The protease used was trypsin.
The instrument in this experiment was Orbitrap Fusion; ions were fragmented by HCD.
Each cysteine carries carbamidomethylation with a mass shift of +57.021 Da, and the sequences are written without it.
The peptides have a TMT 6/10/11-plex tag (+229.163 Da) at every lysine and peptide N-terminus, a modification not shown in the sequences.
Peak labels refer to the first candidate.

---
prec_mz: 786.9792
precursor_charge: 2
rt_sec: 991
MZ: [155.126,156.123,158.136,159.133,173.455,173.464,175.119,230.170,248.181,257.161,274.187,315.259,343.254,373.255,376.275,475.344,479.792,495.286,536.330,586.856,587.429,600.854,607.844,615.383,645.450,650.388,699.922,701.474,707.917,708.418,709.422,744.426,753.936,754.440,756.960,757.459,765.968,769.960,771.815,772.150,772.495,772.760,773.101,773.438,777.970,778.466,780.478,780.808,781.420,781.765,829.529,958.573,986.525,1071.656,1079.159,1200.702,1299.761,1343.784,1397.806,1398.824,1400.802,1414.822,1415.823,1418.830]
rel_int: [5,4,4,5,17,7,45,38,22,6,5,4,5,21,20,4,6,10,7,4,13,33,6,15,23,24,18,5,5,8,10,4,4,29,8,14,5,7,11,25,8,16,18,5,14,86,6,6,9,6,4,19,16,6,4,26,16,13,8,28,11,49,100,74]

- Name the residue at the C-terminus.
  Arginine, symbol R.

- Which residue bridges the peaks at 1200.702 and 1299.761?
  Delta = 99.059; match: valine (V) (residue mass 99.068).

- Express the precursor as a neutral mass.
  From (m/z − 1.00728) × 2 we get 1571.944 Da.

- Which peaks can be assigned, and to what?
  175.119 [y1] | 230.170 [intact tag] | 257.161 [y2-NH3] | 274.187 [y2] | 373.255 [y3] | 479.792 [b4²⁺] | 536.330 [b5²⁺] | 587.429 [b1] | 600.854 [b6²⁺] | 615.383 [y5] | 650.388 [b7²⁺] | 699.922 [b8²⁺] | 701.474 [b2] | 744.426 [y6] | 777.970 [precursor-H2O²⁺] | 778.466 [precursor-NH3²⁺] | 829.529 [b3] | 958.573 [b4] | 986.525 [y8] | 1071.656 [b5] | 1200.702 [b6] | 1299.761 [b7]

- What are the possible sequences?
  {"KNQELEVVR": 0.99}

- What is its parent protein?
  Dynactin subunit 1 (DCTN1, Q14203), residues 398 to 406.

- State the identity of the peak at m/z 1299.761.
  Ion b7 is the peak at m/z 1299.761: the first 7 residues (KNQELEV), charge 1+.